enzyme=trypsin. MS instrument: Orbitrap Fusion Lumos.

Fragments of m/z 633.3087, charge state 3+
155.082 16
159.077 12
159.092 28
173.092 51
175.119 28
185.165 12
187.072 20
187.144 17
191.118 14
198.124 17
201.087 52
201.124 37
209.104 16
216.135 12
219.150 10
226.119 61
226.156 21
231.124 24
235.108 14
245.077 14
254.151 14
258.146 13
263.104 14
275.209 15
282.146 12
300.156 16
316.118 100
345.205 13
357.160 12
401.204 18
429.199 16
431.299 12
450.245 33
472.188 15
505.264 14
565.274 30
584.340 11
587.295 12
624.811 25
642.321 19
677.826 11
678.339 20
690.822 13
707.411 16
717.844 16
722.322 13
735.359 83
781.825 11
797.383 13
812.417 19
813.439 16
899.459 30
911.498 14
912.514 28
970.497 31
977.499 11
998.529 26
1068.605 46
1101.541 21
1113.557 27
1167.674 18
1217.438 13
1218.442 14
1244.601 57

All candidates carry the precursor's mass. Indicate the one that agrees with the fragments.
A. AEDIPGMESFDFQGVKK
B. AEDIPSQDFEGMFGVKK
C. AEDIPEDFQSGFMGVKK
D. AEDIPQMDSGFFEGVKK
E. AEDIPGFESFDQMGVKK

The answer is D.

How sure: almost certain
Fragment assignments:
173.092: a2
201.087: b2
275.209: y2
316.118: b3
345.205: y6-H2O++
357.160: int PQM
401.204: a4
429.199: b4
431.299: y4
472.188: int PQMD
677.826: y12-H2O++
707.411: y6
735.359: y13++
911.498: y8
998.529: y9
1113.557: y10
1244.601: y11